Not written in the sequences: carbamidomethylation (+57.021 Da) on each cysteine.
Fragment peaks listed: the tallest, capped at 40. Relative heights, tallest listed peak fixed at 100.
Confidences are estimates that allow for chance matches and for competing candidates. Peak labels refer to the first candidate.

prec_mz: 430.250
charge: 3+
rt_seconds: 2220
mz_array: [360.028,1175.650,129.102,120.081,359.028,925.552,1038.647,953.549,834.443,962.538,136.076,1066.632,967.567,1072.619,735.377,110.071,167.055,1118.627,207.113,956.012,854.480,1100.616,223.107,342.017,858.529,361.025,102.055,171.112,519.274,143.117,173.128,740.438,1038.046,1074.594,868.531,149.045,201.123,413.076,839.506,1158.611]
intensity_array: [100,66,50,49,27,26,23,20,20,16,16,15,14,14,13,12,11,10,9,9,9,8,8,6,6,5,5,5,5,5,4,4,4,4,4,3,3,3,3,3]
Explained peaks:
y11	1175.65
immonium F	120.08
y7	834.44
y8	962.54
b10	1066.63
b9	967.57
y6	735.38
y10	1118.63
y10-H2O	1100.62
y2	223.11
immonium E	102.06
b2	171.11
a2	143.12
b8	839.51
Possible sequences:
1. LGGVKVERQVFG - near certain, 99%
Modified residues: none; Elemental formula: C58H97N17O16; Calculated mass: 1287.7299 Da; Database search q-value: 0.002; Source protein: Cathepsin D (CTSD, P07339); Location: 169-180; Order taken from the database: G3-V4, E7-R8, F11-G12

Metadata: Organism(s): Homo sapiens. Recorded for this sample: material: jejunum biopsy tissue; extract: peptides, guanidine HCl homogenate, acetonitrile precipitation, HLB solid phase extraction, reduced and alkylated. The peptides were not produced by a protease digestion step. Instrument = Q Exactive.